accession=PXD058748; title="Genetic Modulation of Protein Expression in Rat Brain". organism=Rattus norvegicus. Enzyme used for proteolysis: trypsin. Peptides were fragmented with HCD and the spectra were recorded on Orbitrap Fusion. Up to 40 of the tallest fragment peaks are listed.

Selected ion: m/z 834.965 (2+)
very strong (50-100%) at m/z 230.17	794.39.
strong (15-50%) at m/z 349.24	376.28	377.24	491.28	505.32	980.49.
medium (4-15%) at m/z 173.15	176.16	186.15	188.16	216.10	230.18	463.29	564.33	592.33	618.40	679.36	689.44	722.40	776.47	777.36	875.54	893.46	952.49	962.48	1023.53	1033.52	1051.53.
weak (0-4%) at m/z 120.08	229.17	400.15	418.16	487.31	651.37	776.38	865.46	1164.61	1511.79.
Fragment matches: 120.08 = imm. F; 216.10 = internal NT; 230.17 = cleaved tag; 349.24 = a1; 376.28 = y1; 377.24 = b1; 418.16 = internal NTSD; 463.29 = a2; 487.31 = y2-H2O; 491.28 = b2; 505.32 = y2; 564.33 = a3; 592.33 = b3; 618.40 = y3; 651.37 = a4; 679.36 = b4; 689.44 = y4; 776.38 = b5-H2O; 776.47 = y5; 777.36 = b5-NH3; 794.39 = b5; 865.46 = a6; 875.54 = y6; 893.46 = b6; 952.49 = a7; 962.48 = b7-H2O; 980.49 = b7; 1023.53 = a8; 1033.52 = b8-H2O; 1051.53 = b8; 1164.61 = b9
Rank 1: [TMT6plex]-FNTSDVSAIEK[TMT6plex] (99%)
Modifications: a TMT 6/10/11-plex tag on the N-terminus and a TMT 6/10/11-plex tag on K11 | Elemental formula: C68[13C]8H123N15[15N]2O24 | Theoretical neutral mass: 1667.9136 Da | Bonds covered: 10 of 10 | Precursor neutral mass: 1667.915 Da